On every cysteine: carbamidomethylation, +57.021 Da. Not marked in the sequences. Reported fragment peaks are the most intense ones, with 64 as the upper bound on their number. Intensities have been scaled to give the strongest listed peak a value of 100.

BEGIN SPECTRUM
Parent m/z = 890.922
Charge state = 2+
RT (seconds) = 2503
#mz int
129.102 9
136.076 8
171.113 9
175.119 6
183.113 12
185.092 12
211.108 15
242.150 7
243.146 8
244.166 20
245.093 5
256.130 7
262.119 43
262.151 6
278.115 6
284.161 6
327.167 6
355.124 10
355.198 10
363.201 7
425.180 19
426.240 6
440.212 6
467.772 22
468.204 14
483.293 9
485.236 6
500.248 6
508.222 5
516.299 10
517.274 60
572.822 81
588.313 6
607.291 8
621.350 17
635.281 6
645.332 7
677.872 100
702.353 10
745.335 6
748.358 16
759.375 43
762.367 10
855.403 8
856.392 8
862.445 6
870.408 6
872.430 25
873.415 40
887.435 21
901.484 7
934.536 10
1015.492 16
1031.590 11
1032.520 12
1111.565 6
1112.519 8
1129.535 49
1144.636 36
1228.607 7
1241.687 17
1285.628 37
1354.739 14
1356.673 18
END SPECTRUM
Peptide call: FNYAGVNQQGGGAPGTSR, 99%
Mods: none | Elemental formula: C75H113N25O26 | Theoretical neutral mass: 1779.8289 Da | Backbone bonds with an ion: 15 of 17 | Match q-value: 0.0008 | Protein's organism: Ectocarpus siliculosus | Observed mass: 1779.829 Da
Annotated peaks:
136.076 Y immonium
175.119 y1
245.093 b2-NH3
256.130 internal PGT
262.119 b2
262.151 y2
327.167 internal APGT
363.201 y3
425.180 b3
500.248 y5-NH3
517.274 y5
588.313 y6
635.281 b6-NH3
645.332 y7
702.353 y8
759.375 y9
870.408 y10-NH3
887.435 y10
1015.492 y11
1112.519 y12-NH3
1129.535 y12
1228.607 y13
1285.628 y14
1356.673 y15

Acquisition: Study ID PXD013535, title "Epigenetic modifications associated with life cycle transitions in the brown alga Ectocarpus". Sample from Ectocarpus siliculosus. Sample conditions: strain: Ec32; material: histones from isolated nuclei; extract: acid-extracted histones, SDS-PAGE gel band, protease digest. Digestion enzyme: trypsin. MS instrument: Q Exactive HF-X | fragmentation: HCD.